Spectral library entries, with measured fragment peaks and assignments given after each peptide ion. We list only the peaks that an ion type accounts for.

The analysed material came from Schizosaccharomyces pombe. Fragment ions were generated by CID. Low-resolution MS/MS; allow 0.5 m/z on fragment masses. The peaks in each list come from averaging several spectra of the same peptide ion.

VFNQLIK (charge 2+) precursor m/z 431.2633
mass=147.10;height=5 [y1],
mass=219.10;height=26 [a2],
mass=247.00;height=16 [b2],
mass=260.20;height=6 [y2],
mass=343.10;height=4 [b3-H2O],
mass=373.30;height=2 [y3],
mass=381.70;height=2 [y6^2],
mass=489.20;height=1 [b4],
mass=501.40;height=4 [y4],
mass=585.20;height=3 [b5-NH3],
mass=602.30;height=4 [b5],
mass=615.40;height=100 [y5],
mass=616.30;height=26 [y5 isotope],
mass=698.30;height=6 [b6-NH3],
mass=699.30;height=2 [b6-NH3 isotope],
mass=715.30;height=10 [b6],
mass=716.40;height=4 [b6 isotope],
mass=762.40;height=22 [y6],
mass=763.30;height=7 [y6 isotope]
Certainty: secure, 99%